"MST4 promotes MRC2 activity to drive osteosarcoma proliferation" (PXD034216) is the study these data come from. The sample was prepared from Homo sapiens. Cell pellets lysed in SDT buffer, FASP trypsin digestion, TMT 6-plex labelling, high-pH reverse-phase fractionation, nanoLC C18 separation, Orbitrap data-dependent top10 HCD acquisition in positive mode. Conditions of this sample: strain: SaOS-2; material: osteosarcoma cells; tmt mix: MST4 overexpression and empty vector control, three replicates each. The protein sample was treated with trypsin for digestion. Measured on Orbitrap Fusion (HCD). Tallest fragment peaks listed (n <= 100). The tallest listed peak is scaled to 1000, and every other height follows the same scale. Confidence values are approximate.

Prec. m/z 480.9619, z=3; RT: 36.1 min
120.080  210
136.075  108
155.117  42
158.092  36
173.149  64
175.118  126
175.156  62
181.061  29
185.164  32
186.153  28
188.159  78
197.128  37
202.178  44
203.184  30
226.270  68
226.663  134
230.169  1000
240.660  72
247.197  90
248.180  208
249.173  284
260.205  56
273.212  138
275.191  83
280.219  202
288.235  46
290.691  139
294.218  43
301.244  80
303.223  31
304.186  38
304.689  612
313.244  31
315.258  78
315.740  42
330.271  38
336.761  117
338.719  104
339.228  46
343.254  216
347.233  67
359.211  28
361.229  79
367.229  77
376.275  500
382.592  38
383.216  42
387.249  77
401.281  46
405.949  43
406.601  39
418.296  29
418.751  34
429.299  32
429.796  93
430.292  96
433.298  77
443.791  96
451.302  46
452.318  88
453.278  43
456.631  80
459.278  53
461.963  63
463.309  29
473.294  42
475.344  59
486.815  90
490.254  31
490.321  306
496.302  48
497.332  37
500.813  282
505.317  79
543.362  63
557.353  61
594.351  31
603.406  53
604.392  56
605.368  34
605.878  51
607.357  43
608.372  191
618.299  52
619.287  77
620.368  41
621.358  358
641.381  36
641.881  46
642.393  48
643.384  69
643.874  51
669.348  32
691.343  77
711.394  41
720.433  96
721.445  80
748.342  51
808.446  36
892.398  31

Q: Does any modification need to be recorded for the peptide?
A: Modified: yes (a TMT 6/10/11-plex tag on the N-terminus and a TMT 6/10/11-plex tag on K8).

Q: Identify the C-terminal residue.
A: Lysine, written K.

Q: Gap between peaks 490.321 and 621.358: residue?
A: The separation is 131.037, consistent with methionine (M) at residue mass 131.040.

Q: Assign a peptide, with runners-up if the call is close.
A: (+229.16)-LHQLVMNK(+229.16)
Chance of being right: 0.99

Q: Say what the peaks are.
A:
230.169 → cleaved tag
240.660 → b2^2
304.689 → b3^2
315.258 → a1
343.254 → b1
361.229 → b4^2
376.275 → y1
452.318 → a2
473.294 → y2-17
490.321 → y2
608.372 → b3
621.358 → y3
720.433 → y4

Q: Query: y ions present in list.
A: y1, y2, y3 and y4.

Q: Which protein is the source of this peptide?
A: Afadin- and alpha-actinin-binding protein (SSX2IP, Q9Y2D8), residues 212 to 219.